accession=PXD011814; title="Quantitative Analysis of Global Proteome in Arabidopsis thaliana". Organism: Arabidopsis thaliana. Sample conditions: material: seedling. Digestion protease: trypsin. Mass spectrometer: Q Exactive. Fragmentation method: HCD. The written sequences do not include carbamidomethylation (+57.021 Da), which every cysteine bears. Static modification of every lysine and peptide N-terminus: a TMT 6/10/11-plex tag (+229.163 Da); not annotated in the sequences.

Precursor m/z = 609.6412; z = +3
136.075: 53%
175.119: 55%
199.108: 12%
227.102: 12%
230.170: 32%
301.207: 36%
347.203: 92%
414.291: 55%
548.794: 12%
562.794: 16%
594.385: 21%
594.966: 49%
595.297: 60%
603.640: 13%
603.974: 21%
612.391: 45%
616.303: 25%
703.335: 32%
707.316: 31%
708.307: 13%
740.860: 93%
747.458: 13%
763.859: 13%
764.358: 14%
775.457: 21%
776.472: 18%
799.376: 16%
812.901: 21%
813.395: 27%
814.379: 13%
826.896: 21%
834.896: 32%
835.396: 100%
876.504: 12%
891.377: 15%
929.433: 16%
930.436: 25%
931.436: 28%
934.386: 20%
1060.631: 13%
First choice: ALPTYTPESPGDATR + a sodium ion in place of a proton (+21.982 Da) (site open)
Est. probability: 90%
Observed mass: 1825.902 Da
Ions assigned:
136.075: 53% [imm. Y]
175.119: 55% [y1]
199.108: 12% [int PT]
227.102: 12% [unknown]
230.170: 32% [cleaved tag]
301.207: 36% [b1]
347.203: 92% [y3]
414.291: 55% [b2]
548.794: 12% [unknown]
562.794: 16% [unknown]
594.385: 21% [b4-H2O]
594.966: 49% [unknown]
595.297: 60% [unknown]
603.640: 13% [parent-H2O(3+)]
603.974: 21% [parent-H2O(3+)+i]
612.391: 45% [b4]
616.303: 25% [y6]
703.335: 32% [y7]
707.316: 31% [y13(2+)]
708.307: 13% [unknown]
740.860: 93% [unknown]
747.458: 13% [a5]
763.859: 13% [y14(2+)]
764.358: 14% [y14(2+)+i]
775.457: 21% [b5]
776.472: 18% [unknown]
799.376: 16% [unknown]
812.901: 21% [unknown]
813.395: 27% [unknown]
814.379: 13% [unknown]
826.896: 21% [unknown]
834.896: 32% [unknown]
835.396: 100% [unknown]
876.504: 12% [b6]
891.377: 15% [unknown]
929.433: 16% [unknown]
930.436: 25% [unknown]
931.436: 28% [unknown]
934.386: 20% [y9-NH3]
1060.631: 13% [unknown]